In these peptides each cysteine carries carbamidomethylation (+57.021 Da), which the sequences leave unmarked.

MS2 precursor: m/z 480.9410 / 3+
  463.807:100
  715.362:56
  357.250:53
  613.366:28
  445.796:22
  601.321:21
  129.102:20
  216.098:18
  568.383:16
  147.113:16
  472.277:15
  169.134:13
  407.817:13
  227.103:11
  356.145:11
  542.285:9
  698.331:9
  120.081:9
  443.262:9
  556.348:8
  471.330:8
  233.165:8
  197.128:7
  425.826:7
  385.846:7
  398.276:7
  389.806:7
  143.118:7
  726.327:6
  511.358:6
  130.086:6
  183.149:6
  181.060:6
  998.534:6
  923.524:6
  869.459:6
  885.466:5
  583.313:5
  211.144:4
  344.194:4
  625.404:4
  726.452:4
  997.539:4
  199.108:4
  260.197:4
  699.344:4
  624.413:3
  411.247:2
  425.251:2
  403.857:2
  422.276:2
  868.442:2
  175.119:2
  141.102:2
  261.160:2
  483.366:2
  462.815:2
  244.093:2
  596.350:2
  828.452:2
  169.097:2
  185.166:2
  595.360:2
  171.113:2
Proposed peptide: SQKVLGLNEDPLK (almost certain, 99%)
Elemental formula: C63H109N17O21 | Theoretical neutral mass: 1439.7984 Da | Explained intensity: 49% | Bonds covered: 11 of 12 | Source protein: E3 SUMO-protein ligase ZBED1 (ZBED1, O96006) | Location: 577-589 | Stretches of unproven order: S1-Q2
Matched peaks:
715.362	y6
357.250	y3
613.366	b6
601.321	y5
129.102	y1-H2O
216.098	b2
147.113	y1
472.277	y4
698.331	y6-NH3
443.262	b4
556.348	b5
398.276	internal-KVLG
143.118	internal-LG-CO
130.086	y1-NH3
183.149	internal-PL-CO
885.466	y8
583.313	y5-H2O
211.144	internal-PL
344.194	b3
726.452	b7
260.197	y2
425.251	b4-H2O
868.442	y8-NH3
244.093	internal-NE
828.452	y7
595.360	b6-H2O
171.113	internal-LG
Likely co-fragmented peptide: PAEDKIFPVPEEPPVKK, charge 4, m/z 480.77; its peaks: b2 169.097, y4 471.330, y5 568.383, y8 923.524, b9 997.539

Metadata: The specimen is from Homo sapiens. The digest was prepared with trypsin. Ion dissociation was performed by HCD.